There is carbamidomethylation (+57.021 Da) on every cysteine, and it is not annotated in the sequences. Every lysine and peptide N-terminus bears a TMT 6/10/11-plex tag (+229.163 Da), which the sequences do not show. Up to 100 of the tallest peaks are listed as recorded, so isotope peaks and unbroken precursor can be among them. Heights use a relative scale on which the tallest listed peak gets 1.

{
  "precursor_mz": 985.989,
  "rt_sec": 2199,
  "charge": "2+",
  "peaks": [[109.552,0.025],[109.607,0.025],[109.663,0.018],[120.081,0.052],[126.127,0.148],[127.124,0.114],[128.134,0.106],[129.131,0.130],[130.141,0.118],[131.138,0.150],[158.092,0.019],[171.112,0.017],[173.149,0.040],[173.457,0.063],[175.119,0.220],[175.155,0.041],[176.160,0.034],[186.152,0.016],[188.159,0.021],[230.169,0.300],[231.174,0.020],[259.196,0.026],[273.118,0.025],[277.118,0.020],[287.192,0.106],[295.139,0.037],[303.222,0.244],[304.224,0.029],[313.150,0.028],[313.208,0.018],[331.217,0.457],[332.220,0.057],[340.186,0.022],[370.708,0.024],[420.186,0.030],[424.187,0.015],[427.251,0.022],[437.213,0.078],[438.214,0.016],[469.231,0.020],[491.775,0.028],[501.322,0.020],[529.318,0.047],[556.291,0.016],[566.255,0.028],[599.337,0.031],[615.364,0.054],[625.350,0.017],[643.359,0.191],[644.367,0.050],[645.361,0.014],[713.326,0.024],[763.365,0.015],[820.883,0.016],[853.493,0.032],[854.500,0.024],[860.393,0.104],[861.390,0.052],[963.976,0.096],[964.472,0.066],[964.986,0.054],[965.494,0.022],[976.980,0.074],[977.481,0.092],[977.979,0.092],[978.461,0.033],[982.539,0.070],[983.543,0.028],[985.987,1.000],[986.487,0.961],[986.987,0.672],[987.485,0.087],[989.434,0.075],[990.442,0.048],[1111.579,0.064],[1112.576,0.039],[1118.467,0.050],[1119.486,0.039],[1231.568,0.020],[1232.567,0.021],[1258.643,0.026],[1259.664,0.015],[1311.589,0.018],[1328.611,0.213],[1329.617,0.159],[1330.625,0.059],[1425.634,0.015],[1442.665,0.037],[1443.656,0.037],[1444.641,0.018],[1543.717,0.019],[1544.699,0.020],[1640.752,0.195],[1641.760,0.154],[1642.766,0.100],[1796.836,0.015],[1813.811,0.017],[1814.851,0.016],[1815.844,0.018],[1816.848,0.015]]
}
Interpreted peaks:
  175.119 y1 +R
  437.213 y3 +FD
  566.255 y4 +E
  713.326 y5 +F
  860.393 y6 +F
  989.434 y7 +E
  1118.467 y8 +E
  1231.568 y9 +L
  1328.611 y10 +P
  1442.665 y11 +N
  1543.717 y12 +T
  1640.752 y13 +P
  820.883 y13^2+
  331.217 b1 +T
  529.318 b3 +PT
  643.359 b4 +N
  853.493 b6 +PL
  982.539 b7 +E
  1111.579 b8 +E
  1258.643 b9 +F
  1796.836 b13
  158.092 y1-17
  273.118 y2-17
  420.186 y3-17
  1311.589 y10-17
  1425.634 y11-17
  625.350 b4-18
  303.222 a1
  501.322 a3
  615.364 a4
  976.980 prec-18^2+
  985.987 prec^2+
  277.118 int EF
  295.139 int PTN-18
  313.150 int PTN
  340.186 int PLE
  424.187 int EFF
  469.231 int PLEE
  763.365 int PLEEFF
  120.081 imm(F)
  230.169 intact tag
  126.127 reporter
  127.124 reporter
  128.134 reporter
  129.131 reporter
  130.141 reporter
  131.138 reporter
  231.174 intact tag isotope
  304.224 a1 isotope
  332.220 b1 isotope
  438.214 y3 isotope
  644.367 b4 isotope
  854.500 b6 isotope
  861.390 y6 isotope
  977.481 prec-18^2+ isotope
  977.979 prec-18^2+ 2nd isotope
  983.543 b7 isotope
  986.487 prec^2+ isotope
  986.987 prec^2+ 2nd isotope
  987.485 prec^2+ 3rd isotope
  990.442 y7 isotope
  1112.576 b8 isotope
  1232.567 y9 isotope
  1329.617 y10 isotope
  1330.625 y10 2nd isotope
  1443.656 y11 isotope
  1641.760 y13 isotope
  1642.766 y13 2nd isotope
Best candidate: TPTNPLEEFFEFDR
Estimated confidence: 0.99
Molecular formula: C88[13C]4H132N19[15N]O28; Theoretical neutral mass: 1969.9624 Da; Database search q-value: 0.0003; Measured neutral mass: 1969.963 Da

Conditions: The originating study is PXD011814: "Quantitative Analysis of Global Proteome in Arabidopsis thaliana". The sample material stems from Arabidopsis thaliana. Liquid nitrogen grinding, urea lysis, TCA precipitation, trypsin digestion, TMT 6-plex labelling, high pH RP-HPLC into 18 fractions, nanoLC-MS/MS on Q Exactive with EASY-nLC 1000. Recorded for this sample: material: seedling. Proteins were proteolysed with trypsin. The peptide ions were fragmented by HCD; the mass spectrometer was Q Exactive.